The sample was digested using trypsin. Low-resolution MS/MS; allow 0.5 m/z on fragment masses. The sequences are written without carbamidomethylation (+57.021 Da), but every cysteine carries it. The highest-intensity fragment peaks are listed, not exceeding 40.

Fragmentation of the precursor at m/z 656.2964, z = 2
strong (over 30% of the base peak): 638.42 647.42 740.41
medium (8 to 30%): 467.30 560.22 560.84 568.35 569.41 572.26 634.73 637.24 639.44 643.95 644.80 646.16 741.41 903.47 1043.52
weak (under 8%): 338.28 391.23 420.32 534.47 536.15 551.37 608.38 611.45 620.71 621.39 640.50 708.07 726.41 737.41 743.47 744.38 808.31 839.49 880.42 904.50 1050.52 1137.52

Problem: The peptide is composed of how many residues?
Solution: Residues: 11.

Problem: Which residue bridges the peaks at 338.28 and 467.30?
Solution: Gap 129.02: glutamate (E), residue mass 129.04.

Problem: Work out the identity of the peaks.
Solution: y2 338.28, y3 467.30, y4 568.35, y6 740.41, y7 903.47, y8 1050.52, b5 572.26, b7 744.38, y4-NH3 551.37, y5-H2O 621.39, b4-H2O 391.23, b7-H2O 726.41, prec-H2O++ 647.42, y6 isotope 741.41, y7 isotope 904.50

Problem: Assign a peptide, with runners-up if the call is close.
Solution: SSSFYTATEYR (prob. 99%)

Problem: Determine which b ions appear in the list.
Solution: b5 and b7.

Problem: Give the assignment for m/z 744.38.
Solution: The identity of the m/z 744.38 peak is b7: the first 7 residues (SSSFYTA), charge 1+.

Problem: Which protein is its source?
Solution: Protein rolling stone (A0A8W8M006), residues 149 to 159 (other genes whose proteins hold it: 1).